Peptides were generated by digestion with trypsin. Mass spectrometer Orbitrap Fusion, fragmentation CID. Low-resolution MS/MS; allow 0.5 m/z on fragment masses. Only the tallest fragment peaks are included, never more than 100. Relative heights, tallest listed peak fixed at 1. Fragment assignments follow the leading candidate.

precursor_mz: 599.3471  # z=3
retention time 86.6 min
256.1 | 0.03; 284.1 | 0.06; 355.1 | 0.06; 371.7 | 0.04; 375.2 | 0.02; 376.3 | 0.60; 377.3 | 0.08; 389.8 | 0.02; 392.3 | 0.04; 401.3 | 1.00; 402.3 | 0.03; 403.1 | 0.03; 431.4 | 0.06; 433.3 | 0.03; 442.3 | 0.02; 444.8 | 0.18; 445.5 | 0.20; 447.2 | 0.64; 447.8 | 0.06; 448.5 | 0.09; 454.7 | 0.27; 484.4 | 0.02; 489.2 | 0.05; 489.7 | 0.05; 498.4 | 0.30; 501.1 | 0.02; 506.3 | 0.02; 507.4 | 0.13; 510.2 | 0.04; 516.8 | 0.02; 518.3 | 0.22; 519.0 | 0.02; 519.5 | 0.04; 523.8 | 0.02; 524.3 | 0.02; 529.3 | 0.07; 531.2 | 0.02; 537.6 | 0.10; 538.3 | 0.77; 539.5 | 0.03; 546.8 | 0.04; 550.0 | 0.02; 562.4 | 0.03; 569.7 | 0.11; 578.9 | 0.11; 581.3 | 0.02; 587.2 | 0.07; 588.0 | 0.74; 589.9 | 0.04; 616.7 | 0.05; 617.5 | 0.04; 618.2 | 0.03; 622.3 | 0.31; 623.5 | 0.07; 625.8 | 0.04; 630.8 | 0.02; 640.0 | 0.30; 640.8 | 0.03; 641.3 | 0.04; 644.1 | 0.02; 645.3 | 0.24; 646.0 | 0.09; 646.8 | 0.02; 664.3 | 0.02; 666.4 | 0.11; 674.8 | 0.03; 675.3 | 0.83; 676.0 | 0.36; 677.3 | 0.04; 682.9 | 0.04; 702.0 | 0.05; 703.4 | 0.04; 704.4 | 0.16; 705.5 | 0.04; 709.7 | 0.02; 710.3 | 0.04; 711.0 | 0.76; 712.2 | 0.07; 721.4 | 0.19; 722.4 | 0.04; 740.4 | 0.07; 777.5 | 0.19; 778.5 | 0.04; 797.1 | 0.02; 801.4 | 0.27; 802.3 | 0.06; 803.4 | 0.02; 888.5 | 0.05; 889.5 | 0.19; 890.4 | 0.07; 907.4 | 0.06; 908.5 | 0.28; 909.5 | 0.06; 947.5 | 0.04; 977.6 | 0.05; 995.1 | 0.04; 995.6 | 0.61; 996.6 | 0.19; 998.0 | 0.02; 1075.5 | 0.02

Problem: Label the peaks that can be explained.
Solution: 376.3 is y1 +K(tmt), 447.2 is y2 +A, 518.3 is y3 +A, 704.4 is y4 +W, 801.4 is y5 +P, 401.3 is y5++, 888.5 is y6 +S, 444.8 is y6++, 646.0 is y10++, 506.3 is b2 +(tmt)-YL, 664.3 is b4 +GT, 777.5 is b5 +I, 908.5 is b6 +M, 454.7 is b6++, 995.6 is b7 +S, 498.4 is b7++, 640.0 is b9++ +PW, 675.3 is b10++ +A, 711.0 is b11++ +A, 666.4 is b10-H2O++, 377.3 is y1 isotope, 705.5 is y4 isotope, 778.5 is b5 isotope, 802.3 is y5 isotope, 909.5 is b6 isotope, 996.6 is b7 isotope

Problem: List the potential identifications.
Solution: (tmt)-YLGTIMSPWAAK(tmt) - confident